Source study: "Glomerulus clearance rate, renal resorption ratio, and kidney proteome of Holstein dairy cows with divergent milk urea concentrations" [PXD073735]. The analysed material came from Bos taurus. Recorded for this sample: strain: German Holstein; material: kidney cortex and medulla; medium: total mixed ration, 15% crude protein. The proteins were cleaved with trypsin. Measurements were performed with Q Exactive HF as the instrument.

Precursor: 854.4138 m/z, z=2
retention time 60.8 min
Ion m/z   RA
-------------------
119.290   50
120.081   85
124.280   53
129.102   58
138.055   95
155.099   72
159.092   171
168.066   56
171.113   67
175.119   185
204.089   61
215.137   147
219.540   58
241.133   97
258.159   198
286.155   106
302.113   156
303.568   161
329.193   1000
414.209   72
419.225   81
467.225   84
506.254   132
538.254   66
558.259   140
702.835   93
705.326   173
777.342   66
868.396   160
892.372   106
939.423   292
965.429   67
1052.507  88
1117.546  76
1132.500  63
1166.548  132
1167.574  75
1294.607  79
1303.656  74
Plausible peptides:
  WVQQNIAYFGGDPGR	99%
Mods: none
Elemental formula: C78H110N22O22
Precursor mass error: -2.0 ppm
Matched intensity: 60%
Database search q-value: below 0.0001
Protein match: Carboxylic ester hydrolase (CES2, A0AAA9SR03)
Position in protein: 205-219
Species: Bos taurus
Precursor neutral mass: 1706.813 Da
Fragment assignments:
| m/z | ion |
|---|---|
| 329.193 | y3 |
| 939.423 | y9 |
| 258.159 | a2 |
| 175.119 | y1 |
| 705.326 | y7 |
| 159.092 | immonium W |
| 868.396 | y8 |
| 558.259 | y6 |
| 1166.548 | y11 |
| 286.155 | b2 |
| 702.835 | y13-H2O 2+ |
| 1052.507 | y10 |
| 120.081 | immonium F |
| 1294.607 | y12 |
| 414.209 | b3 |